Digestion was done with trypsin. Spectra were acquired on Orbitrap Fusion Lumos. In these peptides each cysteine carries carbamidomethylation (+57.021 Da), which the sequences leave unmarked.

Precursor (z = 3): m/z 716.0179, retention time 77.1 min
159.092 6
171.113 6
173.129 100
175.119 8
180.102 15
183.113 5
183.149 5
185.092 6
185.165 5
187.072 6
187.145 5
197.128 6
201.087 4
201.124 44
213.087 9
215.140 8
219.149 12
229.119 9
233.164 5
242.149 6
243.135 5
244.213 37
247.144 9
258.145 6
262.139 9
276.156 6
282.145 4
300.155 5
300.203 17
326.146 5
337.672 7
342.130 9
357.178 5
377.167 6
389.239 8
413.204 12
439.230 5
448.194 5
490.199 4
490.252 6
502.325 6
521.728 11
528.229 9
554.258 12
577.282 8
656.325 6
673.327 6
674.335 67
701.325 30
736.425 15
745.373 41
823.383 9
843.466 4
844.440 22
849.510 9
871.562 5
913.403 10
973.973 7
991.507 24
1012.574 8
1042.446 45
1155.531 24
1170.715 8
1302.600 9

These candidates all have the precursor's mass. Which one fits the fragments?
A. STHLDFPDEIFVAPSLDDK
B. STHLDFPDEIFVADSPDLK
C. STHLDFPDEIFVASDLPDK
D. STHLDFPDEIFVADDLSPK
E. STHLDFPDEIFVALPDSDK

Chosen: A (STHLDFPDEIFVAPSLDDK). Matched ions (b and y): 18 for A, 14 for B, 16 for C, 14 for D and 15 for E.

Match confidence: 0.99
Peak assignments:
171.113: internal-VA
173.129: internal-SL-CO
183.113: internal-SL-H2O
185.092: internal-PS
201.124: internal-SL
213.087: internal-PD
215.140: internal-EI-CO
219.149: internal-FV-CO
229.119: internal-LD
243.135: internal-EI
247.144: internal-FV
262.139: y2
326.146: b3
337.672: y6 2+
342.130: internal-PDE
377.167: y3
413.204: internal-PSLD
439.230: b4
490.252: y4
521.728: b9 2+
528.229: internal-PSLDD
554.258: b5
577.282: y5
656.325: y6-H2O
673.327: a6
674.335: y6
701.325: b6
745.373: y7
844.440: y8
913.403: b8
991.507: y9
1042.446: b9
1155.531: b10
1302.600: b11